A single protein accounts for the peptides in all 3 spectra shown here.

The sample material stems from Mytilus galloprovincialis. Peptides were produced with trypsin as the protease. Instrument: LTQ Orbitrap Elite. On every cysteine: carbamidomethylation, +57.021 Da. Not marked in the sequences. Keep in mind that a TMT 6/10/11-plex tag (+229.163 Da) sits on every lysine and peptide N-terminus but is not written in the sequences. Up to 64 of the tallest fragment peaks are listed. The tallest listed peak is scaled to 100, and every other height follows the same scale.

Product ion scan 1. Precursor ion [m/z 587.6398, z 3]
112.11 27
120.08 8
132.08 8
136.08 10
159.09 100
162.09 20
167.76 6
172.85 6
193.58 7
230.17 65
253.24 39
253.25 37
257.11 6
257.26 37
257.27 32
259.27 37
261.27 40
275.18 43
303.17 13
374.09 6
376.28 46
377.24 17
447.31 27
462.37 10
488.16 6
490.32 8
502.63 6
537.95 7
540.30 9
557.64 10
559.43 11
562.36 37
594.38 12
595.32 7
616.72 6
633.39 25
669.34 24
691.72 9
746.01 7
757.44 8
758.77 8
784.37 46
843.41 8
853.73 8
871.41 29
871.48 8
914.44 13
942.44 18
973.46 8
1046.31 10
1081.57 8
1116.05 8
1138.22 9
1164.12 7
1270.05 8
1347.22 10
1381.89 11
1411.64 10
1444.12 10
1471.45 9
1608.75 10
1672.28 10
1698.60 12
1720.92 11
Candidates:
1) FYEDSAWAWK 99%
Peak identities: W immonium (159.09); tag ion (230.17); y1 (376.28); b4 (784.37); y2 (562.36); b5 (871.41); y3 (633.39); b3 (669.34); b6 (942.44); b1 (377.24); a6 (914.44); Y immonium (136.08); b2 (540.30); a5 (843.41); F immonium (120.08)

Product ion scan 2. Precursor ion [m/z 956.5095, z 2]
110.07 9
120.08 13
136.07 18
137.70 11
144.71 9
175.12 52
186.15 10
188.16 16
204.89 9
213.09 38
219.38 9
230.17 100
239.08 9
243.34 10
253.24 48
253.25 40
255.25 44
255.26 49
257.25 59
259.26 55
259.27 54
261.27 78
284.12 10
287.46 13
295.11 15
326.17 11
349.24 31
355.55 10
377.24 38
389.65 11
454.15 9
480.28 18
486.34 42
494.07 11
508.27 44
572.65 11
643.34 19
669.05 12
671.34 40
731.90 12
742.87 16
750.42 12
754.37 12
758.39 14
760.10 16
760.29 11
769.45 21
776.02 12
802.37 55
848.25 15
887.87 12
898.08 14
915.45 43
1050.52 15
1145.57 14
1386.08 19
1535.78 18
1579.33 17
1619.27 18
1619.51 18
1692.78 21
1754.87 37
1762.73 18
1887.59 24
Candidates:
1) FMYMIVEAPDIVVR 99%
Peak identities: tag ion (230.17); b4 (802.37); y1 (175.12); b2 (508.27); b5 (915.45); y4 (486.34); b3 (671.34); b1 (377.24); a1 (349.24); y7 (769.45); a3 (643.34); y13 (1535.78); a2 (480.28); Y immonium (136.07); F immonium (120.08); internal PDI (326.17); internal APD (284.12)

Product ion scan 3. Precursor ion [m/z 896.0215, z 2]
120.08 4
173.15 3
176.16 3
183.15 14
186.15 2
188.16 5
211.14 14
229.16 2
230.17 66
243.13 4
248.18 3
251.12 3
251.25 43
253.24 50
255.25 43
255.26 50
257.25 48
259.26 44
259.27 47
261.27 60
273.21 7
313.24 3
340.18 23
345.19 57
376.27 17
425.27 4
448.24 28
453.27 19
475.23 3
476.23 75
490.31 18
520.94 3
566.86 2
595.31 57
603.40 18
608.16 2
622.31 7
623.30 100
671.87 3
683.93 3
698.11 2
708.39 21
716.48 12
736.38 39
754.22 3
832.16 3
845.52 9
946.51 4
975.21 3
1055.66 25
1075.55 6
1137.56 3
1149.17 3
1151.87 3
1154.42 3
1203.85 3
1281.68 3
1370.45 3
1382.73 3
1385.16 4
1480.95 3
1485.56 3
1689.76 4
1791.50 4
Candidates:
1) DMFIPIELLNK 99%
Peak identities: b3 (623.30); b2 (476.23); tag ion (230.17); a3 (595.31); b1 (345.19); b4 (736.38); a2 (448.24); y7 (1055.66); internal PIE (340.18); a4 (708.39); internal IPIE (453.27); y2 (490.31); y3 (603.40); y1 (376.27); internal IP-CO (183.15); internal IP (211.14); y4 (716.48); y5 (845.52); b7 (1075.55); b6 (946.51); internal IE (243.13); F immonium (120.08)

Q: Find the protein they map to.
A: CD109 antigen (MGAL_10B009140, A0A8B6GYA0).